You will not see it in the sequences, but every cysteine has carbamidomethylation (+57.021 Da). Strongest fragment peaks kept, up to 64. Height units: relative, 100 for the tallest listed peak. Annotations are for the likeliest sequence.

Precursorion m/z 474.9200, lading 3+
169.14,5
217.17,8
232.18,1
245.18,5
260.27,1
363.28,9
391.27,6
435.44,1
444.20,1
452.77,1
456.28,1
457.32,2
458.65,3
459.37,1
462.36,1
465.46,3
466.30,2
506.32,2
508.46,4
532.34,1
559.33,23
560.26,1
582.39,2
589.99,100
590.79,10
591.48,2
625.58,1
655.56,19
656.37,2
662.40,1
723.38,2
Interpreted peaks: a2 217.17 | b2 245.18 | y7++ 458.65 | b9++ 582.39 | y9++ 589.99 | y10++ 655.56
Best hit: IMYVNYLHELK (confident, 99%)
Formula: C67H103N15O17S; Calculated monoisotopic mass: 1421.7377 Da; Precursor mass error: +0.3 ppm; Matched intensity: 62%; Bond coverage: 4 of 10; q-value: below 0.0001; Precursor neutral mass: 1421.738 Da

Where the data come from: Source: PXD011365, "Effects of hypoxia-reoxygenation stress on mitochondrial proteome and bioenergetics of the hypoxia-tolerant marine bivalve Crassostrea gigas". The sample analysed here came from Magallana gigas. Sample conditions: material: gill mitochondria; extract: phosphoprotein-enriched mitochondrial proteins. Proteins were subjected to digestion with trypsin. The fragment scans are low resolution (about ±0.5 m/z).